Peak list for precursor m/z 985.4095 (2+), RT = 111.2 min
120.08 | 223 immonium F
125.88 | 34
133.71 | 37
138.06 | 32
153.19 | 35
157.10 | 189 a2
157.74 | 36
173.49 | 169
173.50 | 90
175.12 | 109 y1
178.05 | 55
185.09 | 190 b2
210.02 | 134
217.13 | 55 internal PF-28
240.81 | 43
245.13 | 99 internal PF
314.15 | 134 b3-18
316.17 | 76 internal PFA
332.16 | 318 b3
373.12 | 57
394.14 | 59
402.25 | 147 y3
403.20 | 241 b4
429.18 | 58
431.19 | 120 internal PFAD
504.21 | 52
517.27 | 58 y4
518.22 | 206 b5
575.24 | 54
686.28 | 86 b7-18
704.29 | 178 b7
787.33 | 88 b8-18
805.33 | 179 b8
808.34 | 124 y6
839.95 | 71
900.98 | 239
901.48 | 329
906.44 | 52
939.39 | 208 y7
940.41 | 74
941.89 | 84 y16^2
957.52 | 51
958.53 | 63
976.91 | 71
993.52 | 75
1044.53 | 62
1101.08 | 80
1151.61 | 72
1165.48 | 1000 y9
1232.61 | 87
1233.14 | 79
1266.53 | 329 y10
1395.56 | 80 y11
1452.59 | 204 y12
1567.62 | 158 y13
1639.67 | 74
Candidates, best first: {"SPFADGETPEMC[Carbamidomethyl]MDNIR": "99%"}
Modified residues: carbamidomethylation on C12
Elemental formula: C80H124N22O30S3
Precursor error: +1.5 ppm
Matched intensity: 67%
Taxon: Mus musculus

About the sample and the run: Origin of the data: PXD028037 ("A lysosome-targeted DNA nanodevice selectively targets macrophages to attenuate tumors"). Species of origin: Mus musculus. The study asks why tumor-associated macrophages cross-present antigens poorly, linking this to hyperactive lysosomal cysteine protease activity, and tests a lysosome-targeted DNA nanodevice (E64-DNA) that inhibits these proteases in mouse tumor models. Proteomics compared whole-cell lysates of M1 and M2 bone marrow-derived macrophages and sorted M1-like and M2-like tumor-associated macrophages. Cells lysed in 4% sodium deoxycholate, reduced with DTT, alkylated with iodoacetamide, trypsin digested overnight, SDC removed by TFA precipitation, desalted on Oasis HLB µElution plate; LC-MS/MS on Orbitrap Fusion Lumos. The protease here was trypsin. How were the spectra acquired? On Orbitrap Fusion Lumos, using HCD.